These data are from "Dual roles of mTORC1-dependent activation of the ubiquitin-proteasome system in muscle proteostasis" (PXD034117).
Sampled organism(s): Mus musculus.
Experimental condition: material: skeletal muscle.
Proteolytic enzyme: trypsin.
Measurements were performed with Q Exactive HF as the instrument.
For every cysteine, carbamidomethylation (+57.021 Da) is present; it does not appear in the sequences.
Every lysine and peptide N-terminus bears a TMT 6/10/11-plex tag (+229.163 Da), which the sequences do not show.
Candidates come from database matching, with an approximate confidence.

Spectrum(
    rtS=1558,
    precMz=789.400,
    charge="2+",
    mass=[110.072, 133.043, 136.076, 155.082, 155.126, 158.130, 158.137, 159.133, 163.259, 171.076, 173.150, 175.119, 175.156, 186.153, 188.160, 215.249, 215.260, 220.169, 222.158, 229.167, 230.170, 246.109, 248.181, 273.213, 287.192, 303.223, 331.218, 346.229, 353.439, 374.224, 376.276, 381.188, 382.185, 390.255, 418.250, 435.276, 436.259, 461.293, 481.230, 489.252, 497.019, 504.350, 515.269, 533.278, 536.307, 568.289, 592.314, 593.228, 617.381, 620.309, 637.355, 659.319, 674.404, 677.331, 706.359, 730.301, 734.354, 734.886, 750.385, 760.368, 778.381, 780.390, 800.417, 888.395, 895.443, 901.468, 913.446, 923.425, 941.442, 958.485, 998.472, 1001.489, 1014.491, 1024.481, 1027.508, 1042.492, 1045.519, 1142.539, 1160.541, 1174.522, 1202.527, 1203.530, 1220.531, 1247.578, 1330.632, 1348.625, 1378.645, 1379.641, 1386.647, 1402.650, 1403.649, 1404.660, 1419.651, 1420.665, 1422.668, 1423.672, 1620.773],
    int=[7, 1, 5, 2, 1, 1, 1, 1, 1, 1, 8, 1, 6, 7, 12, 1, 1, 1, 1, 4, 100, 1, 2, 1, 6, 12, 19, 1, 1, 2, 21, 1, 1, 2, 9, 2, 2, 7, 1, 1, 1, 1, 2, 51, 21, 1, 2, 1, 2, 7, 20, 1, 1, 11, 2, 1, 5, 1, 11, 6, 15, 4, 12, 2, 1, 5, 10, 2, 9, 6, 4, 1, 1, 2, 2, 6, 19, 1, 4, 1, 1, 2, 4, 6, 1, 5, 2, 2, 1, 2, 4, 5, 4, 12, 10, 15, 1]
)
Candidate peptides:
1. TSDSGTYTCK, probability 0.99
Modifications: only the fixed ones | Elemental formula: C60[13C]8H110N14[15N]2O24S | Intensity explained: 69% | Bond coverage: 9 of 9 | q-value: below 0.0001 | Protein match: Titin (Ttn, A2ASS6) | Location: 5158-5167
What each peak is:
C(cam) immonium: 133.043
Y immonium: 136.076
intact tag: 230.170
int(SGT): 246.109
a1: 303.223
b1: 331.218
y1: 376.276
a2: 390.255
b2: 418.250
b3-H2O: 515.269
b3: 533.278
y2: 536.307
a4: 592.314
b4: 620.309
y3: 637.355
b5-H2O: 659.319
b5: 677.331
a6: 750.385
b6-H2O: 760.368
b6: 778.381
precursor-H2O 2+: 780.390
y4: 800.417
y5: 901.468
a7: 913.446
b7-H2O: 923.425
b7: 941.442
y6: 958.485
a8: 1014.491
b8-H2O: 1024.481
y7-H2O: 1027.508
b8: 1042.492
y7: 1045.519
y8-H2O: 1142.539
y8: 1160.541
a9: 1174.522
b9: 1202.527
y9: 1247.578